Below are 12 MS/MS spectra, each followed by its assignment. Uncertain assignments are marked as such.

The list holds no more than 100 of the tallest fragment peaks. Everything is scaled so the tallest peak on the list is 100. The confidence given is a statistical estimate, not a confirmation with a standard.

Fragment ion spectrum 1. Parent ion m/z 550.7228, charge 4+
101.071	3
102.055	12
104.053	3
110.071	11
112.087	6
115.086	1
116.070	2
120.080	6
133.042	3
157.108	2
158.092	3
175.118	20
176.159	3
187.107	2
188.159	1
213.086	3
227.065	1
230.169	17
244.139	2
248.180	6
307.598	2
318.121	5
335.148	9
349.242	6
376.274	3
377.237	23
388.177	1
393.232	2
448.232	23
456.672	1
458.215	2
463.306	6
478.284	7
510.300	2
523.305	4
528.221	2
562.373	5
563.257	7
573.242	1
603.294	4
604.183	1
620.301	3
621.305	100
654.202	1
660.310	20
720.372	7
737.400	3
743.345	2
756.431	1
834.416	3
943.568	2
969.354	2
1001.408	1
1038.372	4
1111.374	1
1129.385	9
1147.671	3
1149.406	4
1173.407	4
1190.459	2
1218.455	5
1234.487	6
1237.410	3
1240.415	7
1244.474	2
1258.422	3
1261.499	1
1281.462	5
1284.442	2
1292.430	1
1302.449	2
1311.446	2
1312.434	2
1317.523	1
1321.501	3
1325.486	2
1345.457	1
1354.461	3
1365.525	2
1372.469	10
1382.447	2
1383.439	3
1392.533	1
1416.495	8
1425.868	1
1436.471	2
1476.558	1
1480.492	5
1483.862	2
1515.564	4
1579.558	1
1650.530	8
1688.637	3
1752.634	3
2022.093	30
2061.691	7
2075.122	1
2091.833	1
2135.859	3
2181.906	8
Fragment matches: 102.055 (Imm-E); 104.053 (Imm-M); 112.087 (Imm-R-NH3); 120.080 (Imm-F); 133.042 (Imm-C(cam)); 157.108 (y1-H2O); 158.092 (y1-NH3); 175.118 (y1); 213.086 (int. PD); 230.169 (whole tag); 318.121 (y2-NH3); 335.148 (y2); 349.242 (a1); 377.237 (b1); 448.232 (y3); 478.284 (a2); 563.257 (y4); 603.294 (b3-H2O); 621.305 (b3); 660.310 (y5); 720.372 (b4); 743.345 (y6-CH4SO); 834.416 (b5); 1001.408 (b6); 1244.474 (b8-H2O); 1302.449 (y10-CH4SO); 1416.495 (y11-CH4SO); 1476.558 (b10-CH4SO); 1480.492 (y11); 1515.564 (y12-CH4SO); 1579.558 (y12); 1688.637 (b12-CH4SO); 1752.634 (b12)
Matches:
1. (+229.16)-FEDVNEC(+57.02)TMM(+15.99)PDLC(+57.02)R + a calcium ion in place of two protons (+37.947 Da) (site open) [0.45]
2. (+229.16)-FEDVNEC(+57.02)TM(+15.99)MPDLC(+57.02)R + a calcium ion in place of two protons (+37.947 Da) (site open) [0.45]
The doubt is over which residue is modified.
From protein: Uncharacterized protein (NEMVEDRAFT_v1g212, A7SBZ1) | Position in protein: 362-376

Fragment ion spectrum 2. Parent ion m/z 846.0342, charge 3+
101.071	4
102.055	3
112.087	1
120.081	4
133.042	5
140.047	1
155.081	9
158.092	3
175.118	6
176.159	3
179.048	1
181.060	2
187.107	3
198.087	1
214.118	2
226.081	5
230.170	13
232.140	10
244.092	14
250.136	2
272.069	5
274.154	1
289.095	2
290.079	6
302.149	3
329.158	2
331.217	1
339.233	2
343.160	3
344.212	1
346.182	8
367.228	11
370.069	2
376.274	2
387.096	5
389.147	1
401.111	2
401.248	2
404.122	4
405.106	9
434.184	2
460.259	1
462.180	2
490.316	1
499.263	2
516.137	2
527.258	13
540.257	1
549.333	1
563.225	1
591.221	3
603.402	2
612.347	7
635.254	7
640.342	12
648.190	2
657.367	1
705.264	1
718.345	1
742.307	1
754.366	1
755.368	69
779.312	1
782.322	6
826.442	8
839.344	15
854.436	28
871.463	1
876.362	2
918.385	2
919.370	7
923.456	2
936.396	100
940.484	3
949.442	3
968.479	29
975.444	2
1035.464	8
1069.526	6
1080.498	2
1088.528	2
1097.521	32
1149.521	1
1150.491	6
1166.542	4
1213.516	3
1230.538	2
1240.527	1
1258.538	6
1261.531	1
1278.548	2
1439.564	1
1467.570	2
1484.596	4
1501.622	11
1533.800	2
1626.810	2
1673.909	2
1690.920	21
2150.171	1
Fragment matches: 102.055 (Imm-E); 112.087 (Imm-R-NH3); 120.081 (Imm-F); 133.042 (Imm-C(cam)); 155.081 (int. PG); 158.092 (y1-NH3); 175.118 (y1); 214.118 (int. VN); 226.081 (int. NE-H2O); 230.170 (whole tag); 232.140 (y2); 244.092 (int. NE); 272.069 (int. EC(+57.02)-H2O); 290.079 (int. EC(+57.02)); 302.149 (int. PGF); 329.158 (y3-NH3); 339.233 (a1); 343.160 (int. VNE); 346.182 (y3); 367.228 (b1); 389.147 (int. C(+57.02)ID); 404.122 (int. NEC(+57.02)); 405.106 (int. C(+57.02)Q(+0.98)D); 462.180 (int. PGFC(+57.02)); 499.263 (a2); 527.258 (b2); 540.257 (b7-H2O 2+); 591.221 (int. PGFC(+57.02)E); 612.347 (a3); 635.254 (y5); 640.342 (b3); 705.264 (int. PGFC(+57.02)EN); 742.307 (b10-H2O 2+); 755.368 (b4); 782.322 (y6); 826.442 (a5); 839.344 (y7); 854.436 (b5); 918.385 (y8-H2O); 919.370 (y8-NH3); 936.396 (y8); 940.484 (a6); 968.479 (b6); 1035.464 (y9); 1069.526 (a7); 1080.498 (b7-NH3); 1097.521 (b7); 1150.491 (y10); 1240.527 (b8-NH3); 1261.531 (y11-H2O); 1439.564 (y12); 1484.596 (b10-NH3); 1501.622 (b10)
Matches:
1. (+229.16)-HC(+57.02)IDVNEC(+57.02)Q(+0.98)DVPGFC(+57.02)ENGR [0.90]
Molecular formula: C100[13C]4H159N30[15N]O37S3 | Calculated monoisotopic mass: 2535.0780 Da

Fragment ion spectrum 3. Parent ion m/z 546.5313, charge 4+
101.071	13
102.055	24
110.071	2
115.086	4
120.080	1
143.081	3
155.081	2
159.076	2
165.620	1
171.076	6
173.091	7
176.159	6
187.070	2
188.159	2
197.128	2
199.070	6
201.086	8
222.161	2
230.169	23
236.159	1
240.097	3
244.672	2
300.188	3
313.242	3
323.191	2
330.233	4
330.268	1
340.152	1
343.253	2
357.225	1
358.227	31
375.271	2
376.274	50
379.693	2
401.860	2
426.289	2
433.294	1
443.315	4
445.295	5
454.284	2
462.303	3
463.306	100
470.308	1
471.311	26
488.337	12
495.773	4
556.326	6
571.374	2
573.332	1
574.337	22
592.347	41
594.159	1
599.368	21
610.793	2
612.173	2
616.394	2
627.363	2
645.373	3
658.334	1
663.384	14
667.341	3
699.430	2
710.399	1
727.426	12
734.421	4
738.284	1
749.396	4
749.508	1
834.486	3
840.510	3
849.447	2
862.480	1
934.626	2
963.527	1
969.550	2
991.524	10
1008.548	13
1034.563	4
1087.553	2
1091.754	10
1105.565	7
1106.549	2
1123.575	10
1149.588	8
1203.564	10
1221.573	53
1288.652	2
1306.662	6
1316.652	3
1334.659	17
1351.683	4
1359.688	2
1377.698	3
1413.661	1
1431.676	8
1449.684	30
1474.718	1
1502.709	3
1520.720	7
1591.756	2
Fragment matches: 101.071 (Imm-Q); 102.055 (Imm-E); 115.086 (int. AA-CO); 143.081 (int. AA); 159.076 (int. DA-CO); 173.091 (int. AE-CO); 187.070 (int. DA); 201.086 (int. AE); 230.169 (whole tag); 323.191 (y4-H2O 2+); 330.233 (a1); 358.227 (b1); 376.274 (y1); 443.315 (a2); 445.295 (y2-H2O); 454.284 (b2-NH3); 463.306 (y2); 471.311 (b2); 571.374 (a3); 574.337 (y3-H2O); 592.347 (y3); 599.368 (b3); 645.373 (y4-H2O); 663.384 (y4); 699.430 (a4); 710.399 (b4-NH3); 727.426 (b4); 734.421 (y5); 840.510 (b5); 849.447 (y6); 1316.652 (b9-H2O); 1334.659 (b9); 1431.676 (b10-H2O); 1449.684 (b10); 1502.709 (b11-H2O); 1520.720 (b11); 1591.756 (b12)
Matches:
1. (+229.16)-QLQQLEDDLDAAESK(+229.16) with a sodium ion in place of a proton (+21.982 Da); the site is not settled [0.90]
From protein: Tropomyosin (NEMVEDRAFT_v1g237239, Q6S5G5) | Position in protein: 49-63

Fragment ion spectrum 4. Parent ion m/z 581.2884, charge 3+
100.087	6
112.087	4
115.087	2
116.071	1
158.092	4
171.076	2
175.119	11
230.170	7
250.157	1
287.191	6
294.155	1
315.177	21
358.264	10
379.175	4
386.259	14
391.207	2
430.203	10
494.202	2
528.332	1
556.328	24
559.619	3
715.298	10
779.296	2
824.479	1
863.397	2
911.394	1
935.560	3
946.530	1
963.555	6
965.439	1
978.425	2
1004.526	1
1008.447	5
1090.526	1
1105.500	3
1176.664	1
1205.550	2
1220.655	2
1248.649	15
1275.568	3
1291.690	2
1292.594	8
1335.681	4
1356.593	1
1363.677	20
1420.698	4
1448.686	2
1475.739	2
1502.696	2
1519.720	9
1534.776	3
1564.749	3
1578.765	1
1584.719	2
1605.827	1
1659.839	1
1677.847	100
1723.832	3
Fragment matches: 112.087 (Imm-R-NH3); 158.092 (y1-NH3); 175.119 (y1); 230.170 (whole tag); 287.191 (b1); 315.177 (y3-CH4SO); 358.264 (a2); 379.175 (y3); 386.259 (b2); 430.203 (y4-CH4SO); 494.202 (y4); 528.332 (a4); 556.328 (b4); 715.298 (y7-CH4SO); 779.296 (y7); 935.560 (a8); 946.530 (b8-NH3); 963.555 (b8); 1220.655 (a11); 1248.649 (b11); 1292.594 (y13-CH4SO); 1335.681 (a12); 1356.593 (y13); 1363.677 (b12); 1420.698 (b13)
Matches:
1. (+229.16)-GVP(+15.99)GPPGRP(+15.99)GDDGM(+15.99)R [0.75]
2. another sequence or form [0.25]

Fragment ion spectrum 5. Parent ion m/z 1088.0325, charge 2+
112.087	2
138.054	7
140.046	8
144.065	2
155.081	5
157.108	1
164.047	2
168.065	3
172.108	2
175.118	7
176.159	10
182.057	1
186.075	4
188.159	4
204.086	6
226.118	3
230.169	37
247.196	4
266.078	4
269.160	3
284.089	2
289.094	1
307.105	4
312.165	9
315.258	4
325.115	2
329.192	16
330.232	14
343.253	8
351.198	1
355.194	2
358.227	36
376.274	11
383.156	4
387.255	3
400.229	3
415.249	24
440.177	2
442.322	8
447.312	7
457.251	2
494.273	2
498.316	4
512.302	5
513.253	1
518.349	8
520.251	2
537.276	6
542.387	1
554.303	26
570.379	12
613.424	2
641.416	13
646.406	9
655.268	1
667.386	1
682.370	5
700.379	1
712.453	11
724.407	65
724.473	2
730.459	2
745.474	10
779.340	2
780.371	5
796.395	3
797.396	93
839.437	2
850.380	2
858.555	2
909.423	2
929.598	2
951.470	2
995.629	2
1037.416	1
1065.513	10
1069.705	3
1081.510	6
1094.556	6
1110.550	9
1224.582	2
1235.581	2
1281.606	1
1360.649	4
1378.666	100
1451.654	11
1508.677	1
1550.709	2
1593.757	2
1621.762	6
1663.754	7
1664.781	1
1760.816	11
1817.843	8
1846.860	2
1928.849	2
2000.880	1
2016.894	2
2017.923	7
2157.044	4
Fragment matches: 112.087 (Imm-R-NH3); 155.081 (int. GP); 157.108 (y1-H2O); 175.118 (y1); 226.118 (int. PGA); 230.169 (whole tag); 312.165 (y3-NH3); 329.192 (y3); 330.232 (a1); 358.227 (b1); 383.156 (int. PP(+15.99)GD); 387.255 (a2); 400.229 (y4); 415.249 (b2); 440.177 (int. P(+15.99)GDPG); 457.251 (y5); 512.302 (b3); 537.276 (y6-NH3); 554.303 (y6); 667.386 (y7); 682.370 (b5); 724.407 (y8); 780.371 (b6-NH3); 797.396 (b6); 839.437 (y9); 909.423 (y20 2+); 951.470 (b8); 1065.513 (b9); 1110.550 (y12); 1224.582 (y13); 1235.581 (b11); 1281.606 (y14); 1360.649 (y15-H2O); 1378.666 (y15); 1451.654 (b13); 1508.677 (b14); 1550.709 (y17); 1593.757 (a15); 1621.762 (b15); 1663.754 (y18); 1760.816 (y19); 1817.843 (y20); 1846.860 (b18)
Matches:
1. (+229.16)-QGPP(+15.99)GDPGNP(+15.99)GTDGLPGAPGR [0.75]
2. another sequence or form [0.25]

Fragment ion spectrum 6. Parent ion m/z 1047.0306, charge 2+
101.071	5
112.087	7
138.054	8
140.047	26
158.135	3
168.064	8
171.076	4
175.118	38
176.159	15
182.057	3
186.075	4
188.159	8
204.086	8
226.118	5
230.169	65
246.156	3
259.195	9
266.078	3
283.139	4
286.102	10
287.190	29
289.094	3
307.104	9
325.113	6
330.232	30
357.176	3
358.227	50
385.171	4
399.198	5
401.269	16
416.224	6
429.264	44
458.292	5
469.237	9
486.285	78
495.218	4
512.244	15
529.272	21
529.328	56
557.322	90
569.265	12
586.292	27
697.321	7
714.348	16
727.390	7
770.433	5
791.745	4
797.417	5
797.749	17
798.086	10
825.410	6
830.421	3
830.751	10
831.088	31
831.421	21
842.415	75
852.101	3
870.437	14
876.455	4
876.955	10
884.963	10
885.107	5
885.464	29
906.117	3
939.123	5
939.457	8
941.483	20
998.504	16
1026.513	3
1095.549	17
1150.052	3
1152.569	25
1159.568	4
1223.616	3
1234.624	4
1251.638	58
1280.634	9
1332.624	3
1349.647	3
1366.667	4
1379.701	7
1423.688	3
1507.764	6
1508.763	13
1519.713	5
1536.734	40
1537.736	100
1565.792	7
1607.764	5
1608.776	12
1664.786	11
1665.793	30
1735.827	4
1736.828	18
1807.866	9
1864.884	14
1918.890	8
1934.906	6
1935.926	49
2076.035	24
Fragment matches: 101.071 (Imm-Q); 112.087 (Imm-R-NH3); 171.076 (int. P(+15.99)G); 175.118 (y1); 226.118 (int. PQ); 230.169 (whole tag); 246.156 (y2); 259.195 (a1); 283.139 (int. GPQ); 286.102 (int. P(+15.99)GD); 287.190 (b1); 330.232 (a2); 358.227 (b2); 385.171 (int. P(+15.99)GDV); 399.198 (y4-NH3); 401.269 (a3); 416.224 (y4); 429.264 (b3); 458.292 (a4); 486.285 (b4); 512.244 (y5-NH3); 529.272 (y5); 529.328 (a5); 557.322 (b5); 569.265 (y6-NH3); 586.292 (y6); 697.321 (y7-NH3); 714.348 (y7); 727.390 (b7); 842.415 (b8); 870.437 (y9); 941.483 (b9); 998.504 (b10); 1095.549 (b11); 1152.569 (y12); 1223.616 (b12); 1251.638 (y13); 1280.634 (b13); 1349.647 (y14-NH3); 1366.667 (y14); 1379.701 (b14); 1423.688 (y15); 1507.764 (b15); 1519.713 (y16-NH3); 1536.734 (y16); 1607.764 (y17); 1664.786 (y18); 1735.827 (y19)
Matches:
1. (+229.16)-GAAGAP(+15.99)GDVGPQGVQGP(+15.99)P(+15.99)GAR [0.75]
2. another sequence or form [0.25]

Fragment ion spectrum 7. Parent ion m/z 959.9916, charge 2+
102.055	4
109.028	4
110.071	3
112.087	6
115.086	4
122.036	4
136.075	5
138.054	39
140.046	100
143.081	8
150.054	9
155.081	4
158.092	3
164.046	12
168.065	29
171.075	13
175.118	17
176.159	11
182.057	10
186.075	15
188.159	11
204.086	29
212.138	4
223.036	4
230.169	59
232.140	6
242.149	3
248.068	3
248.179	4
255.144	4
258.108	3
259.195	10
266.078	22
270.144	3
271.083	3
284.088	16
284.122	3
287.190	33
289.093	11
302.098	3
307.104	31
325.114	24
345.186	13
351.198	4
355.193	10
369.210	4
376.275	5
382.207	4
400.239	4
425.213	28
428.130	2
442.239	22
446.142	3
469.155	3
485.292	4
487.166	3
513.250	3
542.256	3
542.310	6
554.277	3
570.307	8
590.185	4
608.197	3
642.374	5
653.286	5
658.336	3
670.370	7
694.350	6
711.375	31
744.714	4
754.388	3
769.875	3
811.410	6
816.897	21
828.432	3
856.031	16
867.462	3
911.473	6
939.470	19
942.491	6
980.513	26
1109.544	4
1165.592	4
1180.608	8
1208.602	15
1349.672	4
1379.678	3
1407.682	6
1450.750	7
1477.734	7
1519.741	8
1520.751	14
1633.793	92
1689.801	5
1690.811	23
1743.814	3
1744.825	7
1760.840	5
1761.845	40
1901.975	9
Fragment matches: 112.087 (Imm-R-NH3); 158.092 (y1-NH3); 175.118 (y1); 230.169 (whole tag); 255.144 (y2-NH3); 259.195 (a1); 270.144 (int. P(+15.99)GV); 284.122 (int. P(+15.99)P(+15.99)G); 287.190 (b1); 369.210 (int. VP(+15.99)GV); 400.239 (b2); 425.213 (y4-NH3); 442.239 (y4); 485.292 (a3); 542.310 (a4); 570.307 (b4); 694.350 (y7-NH3); 711.375 (y7); 754.388 (b6); 811.410 (b7); 816.897 (y17 2+); 867.462 (y9); 911.473 (a8); 939.470 (b8); 980.513 (y10); 1109.544 (b10); 1165.592 (y12); 1180.608 (a11); 1208.602 (b11); 1349.672 (y14); 1477.734 (b14); 1519.741 (y16); 1520.751 (y16 M+1)
Matches:
1. (+229.16)-GP(+15.99)P(+15.99)GPSGQP(+15.99)GVP(+15.99)GVP(+15.99)GPR [0.70]
2. another sequence or form [0.30]

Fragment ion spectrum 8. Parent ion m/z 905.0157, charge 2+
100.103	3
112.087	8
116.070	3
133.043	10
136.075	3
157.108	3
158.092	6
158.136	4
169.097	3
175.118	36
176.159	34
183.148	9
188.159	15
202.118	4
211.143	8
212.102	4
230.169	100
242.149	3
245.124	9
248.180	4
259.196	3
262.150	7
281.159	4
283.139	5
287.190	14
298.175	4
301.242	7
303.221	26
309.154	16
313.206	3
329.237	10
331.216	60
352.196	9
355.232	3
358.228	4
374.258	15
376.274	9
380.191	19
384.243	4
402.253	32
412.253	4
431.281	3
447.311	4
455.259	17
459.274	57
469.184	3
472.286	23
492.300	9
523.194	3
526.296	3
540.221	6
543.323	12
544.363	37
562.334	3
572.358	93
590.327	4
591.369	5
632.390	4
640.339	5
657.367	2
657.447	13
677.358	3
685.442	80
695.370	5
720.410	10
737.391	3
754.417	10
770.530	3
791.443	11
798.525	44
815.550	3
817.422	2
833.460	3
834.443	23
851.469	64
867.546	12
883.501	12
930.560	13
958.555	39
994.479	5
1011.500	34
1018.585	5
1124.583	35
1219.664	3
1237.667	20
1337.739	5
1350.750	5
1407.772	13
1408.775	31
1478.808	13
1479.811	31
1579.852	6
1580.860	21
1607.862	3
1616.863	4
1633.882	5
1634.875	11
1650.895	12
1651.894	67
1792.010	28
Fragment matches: 136.075 (Imm-Y); 230.169 (whole tag); 301.242 (a1); 329.237 (b1); 376.274 (y1); 447.311 (y2); 492.300 (b2); 591.369 (b3); 632.390 (y5); 720.410 (b4); 791.443 (b5); 1018.585 (y8)
Matches:
1. (+229.16)-VYVEAPVW(+3.99)GGAAK(+229.16) [0.35]
2. another sequence or form [0.65]

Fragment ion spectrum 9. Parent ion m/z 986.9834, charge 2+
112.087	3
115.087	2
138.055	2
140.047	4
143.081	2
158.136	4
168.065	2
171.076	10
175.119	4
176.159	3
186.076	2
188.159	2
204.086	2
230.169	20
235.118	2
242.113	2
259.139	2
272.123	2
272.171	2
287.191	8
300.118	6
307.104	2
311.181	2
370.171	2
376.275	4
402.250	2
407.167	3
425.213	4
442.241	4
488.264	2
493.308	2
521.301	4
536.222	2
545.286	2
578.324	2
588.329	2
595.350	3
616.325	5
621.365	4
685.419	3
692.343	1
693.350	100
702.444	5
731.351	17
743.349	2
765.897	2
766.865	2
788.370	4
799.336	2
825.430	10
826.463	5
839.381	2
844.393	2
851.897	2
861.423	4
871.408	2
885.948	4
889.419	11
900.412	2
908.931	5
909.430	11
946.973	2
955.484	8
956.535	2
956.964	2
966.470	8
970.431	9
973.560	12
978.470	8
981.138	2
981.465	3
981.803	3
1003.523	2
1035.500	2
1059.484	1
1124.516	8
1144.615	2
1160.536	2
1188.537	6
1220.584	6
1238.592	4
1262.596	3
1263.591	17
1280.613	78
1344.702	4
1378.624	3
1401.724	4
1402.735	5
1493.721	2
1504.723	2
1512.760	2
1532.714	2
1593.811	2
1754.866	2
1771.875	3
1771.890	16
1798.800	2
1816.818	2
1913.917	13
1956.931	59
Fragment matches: 112.087 (Imm-R-NH3); 175.119 (y1); 230.169 (whole tag); 272.171 (y2); 287.191 (b1); 311.181 (y3-H2O); 407.167 (int. PHGD); 425.213 (y4-NH3); 442.241 (y4); 493.308 (a3); 521.301 (b3); 578.324 (b4); 693.350 (b5); 743.349 (y7); 970.431 (y10); 978.470 (p-NH3 2+); 1003.523 (b8); 1263.591 (y13-NH3); 1280.613 (y13); 1378.624 (y14-NH3)
Matches:
1. (+229.16)-GPHGDPGRP(+15.99)GGP(+15.99)GMP(+15.99)GPR [0.60]
2. (+229.16)-GPHGDPGRP(+15.99)GGPGM(+15.99)P(+15.99)GPR [0.10]
3. another sequence or form [0.30]
The doubt is over which residue is modified.

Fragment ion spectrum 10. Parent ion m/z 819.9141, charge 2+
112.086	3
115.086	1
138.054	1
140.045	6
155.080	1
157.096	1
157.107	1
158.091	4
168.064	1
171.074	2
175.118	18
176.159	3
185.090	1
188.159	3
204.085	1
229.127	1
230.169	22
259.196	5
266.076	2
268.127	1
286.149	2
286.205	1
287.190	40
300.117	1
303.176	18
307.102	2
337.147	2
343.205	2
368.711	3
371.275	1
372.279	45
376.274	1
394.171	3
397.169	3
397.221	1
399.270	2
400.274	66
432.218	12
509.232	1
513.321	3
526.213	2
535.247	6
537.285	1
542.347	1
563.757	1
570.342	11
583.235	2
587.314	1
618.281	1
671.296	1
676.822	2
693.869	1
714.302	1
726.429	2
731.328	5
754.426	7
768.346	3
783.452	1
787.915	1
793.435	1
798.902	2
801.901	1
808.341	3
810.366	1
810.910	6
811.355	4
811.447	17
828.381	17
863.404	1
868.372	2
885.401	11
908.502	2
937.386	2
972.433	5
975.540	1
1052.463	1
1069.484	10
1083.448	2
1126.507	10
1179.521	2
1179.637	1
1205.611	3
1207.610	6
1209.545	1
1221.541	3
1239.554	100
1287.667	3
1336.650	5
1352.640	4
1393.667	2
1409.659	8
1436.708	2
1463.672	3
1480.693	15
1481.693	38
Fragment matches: 112.086 (Imm-R-NH3); 155.080 (int. GP); 157.096 (int. PS-CO); 157.107 (y1-H2O); 158.091 (y1-NH3); 171.074 (int. P(+15.99)G); 175.118 (y1); 185.090 (int. PS); 229.127 (y2-NH3); 230.169 (whole tag); 259.196 (a1); 268.127 (int. P(+15.99)GP); 286.149 (y3-NH3); 287.190 (b1); 300.117 (int. P(+15.99)GE); 303.176 (y3); 372.279 (a2); 397.169 (int. PP(+15.99)GE); 400.274 (b2); 432.218 (y4); 509.232 (int. P(+15.99)GPSGP); 513.321 (b3); 526.213 (int. PP(+15.99)GEE); 535.247 (y11 2+); 542.347 (a4); 563.757 (y12 2+); 570.342 (b4); 583.235 (int. PP(+15.99)GEEG); 618.281 (y6); 676.822 (y14 2+); 714.302 (y7-NH3); 726.429 (a6); 731.328 (y7); 754.426 (b6); 783.452 (a7); 793.435 (b7-H2O); 810.366 (y8-H2O); 810.910 (p-H2O 2+); 811.355 (y8-NH3); 811.447 (b7); 828.381 (y8); 868.372 (y9-NH3); 885.401 (y9); 908.502 (b8); 972.433 (y10); 1052.463 (y11-NH3); 1069.484 (y11); 1126.507 (y12); 1207.610 (b11); 1221.541 (y13-H2O); 1239.554 (y13); 1336.650 (b12); 1352.640 (y14); 1393.667 (b13)
Matches:
1. (+229.16)-GLP(+15.99)GPSGPP(+15.99)GEEGAR [0.90]
Molecular formula: C66[13C]4H112N19[15N]O25 | Calculated monoisotopic mass: 1637.8212 Da

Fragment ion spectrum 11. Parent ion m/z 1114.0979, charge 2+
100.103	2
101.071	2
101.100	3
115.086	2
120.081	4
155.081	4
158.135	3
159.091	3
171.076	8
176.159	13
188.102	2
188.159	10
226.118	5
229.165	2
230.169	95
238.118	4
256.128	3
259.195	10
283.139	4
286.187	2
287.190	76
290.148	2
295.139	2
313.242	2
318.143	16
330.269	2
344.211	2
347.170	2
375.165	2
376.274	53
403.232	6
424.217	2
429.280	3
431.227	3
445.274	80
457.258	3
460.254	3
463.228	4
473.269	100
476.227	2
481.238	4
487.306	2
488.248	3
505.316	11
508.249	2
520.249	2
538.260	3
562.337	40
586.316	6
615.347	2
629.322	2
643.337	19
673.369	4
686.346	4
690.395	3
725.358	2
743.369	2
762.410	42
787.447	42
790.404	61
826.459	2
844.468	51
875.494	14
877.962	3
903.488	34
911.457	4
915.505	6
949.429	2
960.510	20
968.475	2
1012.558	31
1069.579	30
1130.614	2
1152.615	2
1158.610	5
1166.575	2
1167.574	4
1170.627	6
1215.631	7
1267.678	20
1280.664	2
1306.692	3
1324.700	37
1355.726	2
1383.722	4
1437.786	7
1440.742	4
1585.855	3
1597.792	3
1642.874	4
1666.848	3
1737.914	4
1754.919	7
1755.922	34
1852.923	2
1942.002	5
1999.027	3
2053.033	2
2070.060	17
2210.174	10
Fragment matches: 101.071 (Imm-Q); 120.081 (Imm-F); 155.081 (int. GP); 159.091 (Imm-W); 171.076 (int. P(+15.99)G); 226.118 (int. PQ); 230.169 (whole tag); 238.118 (int. GPT-H2O); 256.128 (int. GPT); 259.195 (a1); 283.139 (int. GPQ); 287.190 (b1); 318.143 (int. P(+15.99)GF); 376.274 (y1); 424.217 (int. PTGPA); 431.227 (int. P(+15.99)GFI); 445.274 (a2); 473.269 (b2); 481.238 (int. PTGPAG); 487.306 (y2-H2O); 488.248 (int. P(+15.99)GFIG); 505.316 (y2); 508.249 (int. PAGPQG); 562.337 (y3); 586.316 (b3); 643.337 (b4); 673.369 (y4-NH3); 690.395 (y4); 762.410 (a5); 787.447 (y5); 790.404 (b5); 826.459 (y6-H2O); 844.468 (y6); 875.494 (a6); 877.962 (y16 2+); 903.488 (b6); 915.505 (y7); 960.510 (b7); 1012.558 (y8); 1069.579 (y9); 1130.614 (a9); 1152.615 (y10-H2O); 1158.610 (b9); 1170.627 (y10); 1215.631 (b10); 1267.678 (y11); 1306.692 (y12-H2O); 1324.700 (y12); 1355.726 (a12); 1383.722 (b12); 1437.786 (y13); 1440.742 (b13); 1754.919 (y16)
Matches:
1. (+229.16)-GWP(+15.99)GFIGPTGPAGPQGEK(+229.16) [0.90]
Molecular formula: C97[13C]8H157N23[15N]2O28 | Calculated monoisotopic mass: 2226.1839 Da

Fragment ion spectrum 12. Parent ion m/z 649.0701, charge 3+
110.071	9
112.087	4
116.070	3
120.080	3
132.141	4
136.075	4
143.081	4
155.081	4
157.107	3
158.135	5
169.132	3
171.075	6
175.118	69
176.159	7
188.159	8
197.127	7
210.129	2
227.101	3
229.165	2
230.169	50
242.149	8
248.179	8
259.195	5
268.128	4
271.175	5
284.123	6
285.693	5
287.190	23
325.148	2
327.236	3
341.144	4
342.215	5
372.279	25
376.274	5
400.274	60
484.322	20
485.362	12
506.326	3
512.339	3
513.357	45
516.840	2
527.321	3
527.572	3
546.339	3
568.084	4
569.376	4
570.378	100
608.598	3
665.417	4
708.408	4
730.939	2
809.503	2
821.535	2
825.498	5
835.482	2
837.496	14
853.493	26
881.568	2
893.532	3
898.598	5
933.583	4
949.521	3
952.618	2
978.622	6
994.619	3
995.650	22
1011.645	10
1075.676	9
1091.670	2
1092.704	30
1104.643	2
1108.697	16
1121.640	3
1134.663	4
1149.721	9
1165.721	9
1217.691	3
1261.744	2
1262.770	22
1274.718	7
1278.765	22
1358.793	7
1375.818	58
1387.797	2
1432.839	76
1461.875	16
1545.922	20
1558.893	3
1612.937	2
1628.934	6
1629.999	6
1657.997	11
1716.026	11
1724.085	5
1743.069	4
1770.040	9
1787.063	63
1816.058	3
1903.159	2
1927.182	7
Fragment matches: 112.087 (Imm-R-NH3); 143.081 (int. P(+15.99)G-CO); 155.081 (int. GP); 157.107 (y1-H2O); 169.132 (int. PV-CO); 171.075 (int. P(+15.99)G); 175.118 (y1); 197.127 (int. PV); 230.169 (whole tag); 259.195 (a1); 268.128 (int. GPP(+15.99)); 271.175 (y2-NH3); 287.190 (b1); 325.148 (int. GPP(+15.99)G); 372.279 (a2); 400.274 (b2); 484.322 (y4); 485.362 (a3); 506.326 (y7 2+); 512.339 (int. GK(+229.16)P); 513.357 (b3); 546.339 (y8-NH3 2+); 570.378 (b4); 708.408 (y12-NH3 2+); 809.503 (a7); 837.496 (b7); 881.568 (y6-NH3); 898.598 (y6); 994.619 (y7-NH3); 1011.645 (y7); 1091.670 (y8-NH3); 1108.697 (y8); 1165.721 (y9); 1261.744 (y10-NH3); 1278.765 (y10); 1358.793 (y11-NH3); 1375.818 (y11); 1432.839 (y12); 1461.875 (b11); 1545.922 (y13); 1629.999 (a13); 1657.997 (b13)
Matches:
1. (+229.16)-GLIGPP(+15.99)GPP(+15.99)GK(+229.16)PVIR [0.50]
2. (+229.16)-GLIGP(+15.99)P(+15.99)GPPGK(+229.16)PVIR [0.15]
3. (+229.16)-GLIGP(+15.99)PGPP(+15.99)GK(+229.16)PVIR [0.10]
4. another sequence or form [0.25]
The doubt is over which residue is modified.

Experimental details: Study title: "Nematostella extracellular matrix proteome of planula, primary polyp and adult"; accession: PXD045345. In terms of species, the sample is from Nematostella vectensis. Cleavage enzyme: trypsin. Which instrument? Q Exactive.